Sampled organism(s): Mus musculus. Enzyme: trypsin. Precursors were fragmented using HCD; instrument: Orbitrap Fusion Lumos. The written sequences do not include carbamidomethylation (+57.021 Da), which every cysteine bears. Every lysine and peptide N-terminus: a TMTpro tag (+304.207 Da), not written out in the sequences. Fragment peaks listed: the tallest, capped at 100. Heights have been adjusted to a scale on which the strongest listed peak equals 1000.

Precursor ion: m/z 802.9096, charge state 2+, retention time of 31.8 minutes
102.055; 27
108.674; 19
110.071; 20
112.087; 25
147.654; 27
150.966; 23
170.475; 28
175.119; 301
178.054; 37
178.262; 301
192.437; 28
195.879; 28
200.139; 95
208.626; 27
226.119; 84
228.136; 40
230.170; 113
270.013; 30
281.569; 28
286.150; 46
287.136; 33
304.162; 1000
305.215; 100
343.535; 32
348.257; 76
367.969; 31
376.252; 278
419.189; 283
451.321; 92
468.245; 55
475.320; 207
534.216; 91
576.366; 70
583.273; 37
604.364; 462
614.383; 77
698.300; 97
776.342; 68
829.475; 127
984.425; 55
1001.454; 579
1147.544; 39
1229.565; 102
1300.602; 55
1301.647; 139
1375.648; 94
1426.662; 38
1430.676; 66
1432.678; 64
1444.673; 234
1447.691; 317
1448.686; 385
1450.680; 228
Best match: AVEPQLEDDER (near certain)
Molecular formula: C61[13C]7H110N16[15N]2O26 | Monoisotopic mass: 1603.8014 Da | Error: +2.0 ppm | Share of listed intensity explained: 63% | Bonds covered: 8 of 10 | Source protein: Phospholipid transfer protein (Pltp, P55065) | Taxon: Mus musculus | Order taken from the database: P4-Q5, L6-E7
Assigned peaks:
102.06 → Imm-E
112.09 → Imm-R-NH3
175.12 → y1
226.12 → internal PQ
286.15 → y2-H2O
287.14 → y2-NH3
304.16 → y2
305.22 → cleaved tag
348.26 → a1
376.25 → b1
419.19 → y3
468.25 → internal EPQL
475.32 → b2
534.22 → y4
576.37 → a3
583.27 → internal PQLED
604.36 → b3
698.30 → internal PQLEDD
776.34 → y6
829.48 → b5
984.43 → y8-NH3
1001.45 → y8
1229.57 → y10
1301.65 → b9